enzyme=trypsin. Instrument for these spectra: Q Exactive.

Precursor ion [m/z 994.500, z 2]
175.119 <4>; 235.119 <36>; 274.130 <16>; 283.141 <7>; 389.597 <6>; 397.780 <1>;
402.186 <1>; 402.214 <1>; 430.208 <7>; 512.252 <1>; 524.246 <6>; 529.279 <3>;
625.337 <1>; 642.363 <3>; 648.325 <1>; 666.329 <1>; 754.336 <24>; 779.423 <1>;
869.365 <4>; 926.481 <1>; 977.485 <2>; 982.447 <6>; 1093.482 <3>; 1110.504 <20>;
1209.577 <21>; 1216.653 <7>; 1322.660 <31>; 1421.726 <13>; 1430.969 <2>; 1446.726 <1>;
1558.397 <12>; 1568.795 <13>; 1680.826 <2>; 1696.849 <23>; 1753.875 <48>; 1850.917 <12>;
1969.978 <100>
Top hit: HPGQFVLVQLDTEYGER
How sure: near certain, 99%
PTMs: none
Chemical formula: C89H134N24O28
Theoretical neutral mass: 1986.9799 Da
Intensity explained: 71%
Bonds covered: 13 of 16
Source protein: Sulfide dehydrogenase subunit beta (sudB, A0A0B7GTU7)
Neutral mass: 1986.985 Da
Ion assignments: 175.119 is y1, 235.119 is b2, 274.130 is b3-H2O, 283.141 is int(PGQ), 402.186 is b4-H2O, 430.208 is int(PGQF), 524.246 is y4, 529.279 is int(PGQFV), 642.363 is int(PGQFVL), 648.325 is b6-H2O, 666.329 is b6, 754.336 is y6, 779.423 is b7, 869.365 is y7, 982.447 is y8, 1093.482 is y9-NH3, 1110.504 is y9, 1209.577 is y10, 1216.653 is b11-H2O, 1322.660 is y11, 1421.726 is y12, 1446.726 is b13-H2O, 1568.795 is y13, 1696.849 is y14, 1753.875 is y15, 1850.917 is y16